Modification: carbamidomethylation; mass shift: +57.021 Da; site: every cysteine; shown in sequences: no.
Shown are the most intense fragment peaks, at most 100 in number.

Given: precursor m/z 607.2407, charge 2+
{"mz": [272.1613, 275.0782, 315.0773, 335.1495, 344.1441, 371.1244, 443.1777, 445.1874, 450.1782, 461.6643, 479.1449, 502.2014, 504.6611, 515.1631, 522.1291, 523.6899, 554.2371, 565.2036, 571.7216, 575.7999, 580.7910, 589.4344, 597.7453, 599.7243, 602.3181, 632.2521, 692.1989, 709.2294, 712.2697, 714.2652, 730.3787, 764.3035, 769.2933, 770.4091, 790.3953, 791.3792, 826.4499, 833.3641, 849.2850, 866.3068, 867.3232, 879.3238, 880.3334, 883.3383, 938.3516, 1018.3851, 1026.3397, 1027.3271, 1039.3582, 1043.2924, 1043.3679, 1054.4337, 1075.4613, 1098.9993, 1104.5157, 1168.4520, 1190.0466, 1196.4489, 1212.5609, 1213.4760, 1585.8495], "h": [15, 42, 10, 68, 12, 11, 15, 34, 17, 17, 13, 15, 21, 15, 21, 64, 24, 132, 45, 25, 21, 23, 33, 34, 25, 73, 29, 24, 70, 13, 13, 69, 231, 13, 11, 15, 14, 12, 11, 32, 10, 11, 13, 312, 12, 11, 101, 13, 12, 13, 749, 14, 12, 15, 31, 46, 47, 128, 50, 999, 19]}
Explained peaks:
| m/z | ion |
|---|---|
| 335.1495 | y2 |
| 450.1782 | y3 |
| 565.2036 | y4 |
| 712.2697 | y5 |
| 769.2933 | y6 |
| 883.3383 | y7 |
| 1043.3679 | y8 |
| 571.7216 | y9^2 |
| 445.1874 | b4 |
| 502.2014 | b5 |
| 764.3035 | b7 |
| 879.3238 | b8 |
| 1039.3582 | b9 |
| 866.3068 | y7-NH3 |
| 1026.3397 | y8-NH3 |
| 632.2521 | b6-NH3 |
| 1213.4760 | parent |
Rank 1: AVCNGFDDCR 0.99
Mods: only the fixed ones
Protein match: Low-density lipoprotein receptor-related protein 2 (Lrp2, A2ARV4)
Residues: 3699-3708
Neutral mass: 1212.467 Da
Peptide ends: one end was not made by the enzyme
Residues whose order the peaks leave open: none

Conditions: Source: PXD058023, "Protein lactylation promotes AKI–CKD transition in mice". This sample is of Mus musculus origin. Sample details: material: kidney. Digestion protease: trypsin. Spectrometer: timsTOF Pro. Processing: isotope clusters collapsed and converted to charge 1; other peaks left as measured.